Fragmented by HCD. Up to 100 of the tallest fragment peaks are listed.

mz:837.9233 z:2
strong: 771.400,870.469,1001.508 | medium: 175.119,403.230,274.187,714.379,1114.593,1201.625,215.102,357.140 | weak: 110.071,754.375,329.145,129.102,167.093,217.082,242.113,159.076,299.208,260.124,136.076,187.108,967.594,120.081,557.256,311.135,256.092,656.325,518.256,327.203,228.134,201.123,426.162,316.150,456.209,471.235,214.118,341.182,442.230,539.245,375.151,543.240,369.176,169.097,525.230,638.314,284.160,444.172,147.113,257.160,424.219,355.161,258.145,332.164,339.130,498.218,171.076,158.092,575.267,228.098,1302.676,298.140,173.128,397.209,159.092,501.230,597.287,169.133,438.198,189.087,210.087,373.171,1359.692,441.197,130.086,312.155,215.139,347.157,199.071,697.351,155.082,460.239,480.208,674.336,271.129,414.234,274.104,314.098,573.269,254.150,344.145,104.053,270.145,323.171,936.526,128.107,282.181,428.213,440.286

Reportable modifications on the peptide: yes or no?
No, none.

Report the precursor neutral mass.
Computed: 1673.832 Da. Method: (m/z − 1.00728) × 2.

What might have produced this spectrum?
  VDTGTSLMVGPVDEVR (confident, 99%)

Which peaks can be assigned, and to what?
175.119	y(1)+
274.187	y(2)+
403.230	y(3)+
518.256	y(4)+
714.379	y(6)+
771.400	y(7)+
870.469	y(8)+
1001.508	y(9)+
1114.593	y(10)+
1201.625	y(11)+
1302.676	y(12)+
1359.692	y(13)+
215.102	b(2)+
316.150	b(3)+
373.171	b(4)+
674.336	b(7)+
158.092	y(1)-NH3+
257.160	y(2)-NH3+
501.230	y(4)-NH3+
697.351	y(6)-NH3+
754.375	y(7)-NH3+
298.140	b(3)-H2O+
355.161	b(4)-H2O+
456.209	b(5)-H2O+
543.240	b(6)-H2O+
656.325	b(7)-H2O+
187.108	a(2)+
155.082	internal GP
159.076	internal TG
171.076	internal TS-H2O
173.128	internal SL-CO
189.087	internal TS
199.071	internal DT-H2O
201.123	internal SL
217.082	internal DT
242.113	internal TGT-H2O
254.150	internal VGP
256.092	internal DTG-H2O
260.124	internal TGT
274.104	internal DTG
312.155	internal PVD
332.164	internal SLM
344.145	internal VDE
347.157	internal TGTS
369.176	internal GPVD
375.151	internal DTGT
441.197	internal PVDE
104.053	imm M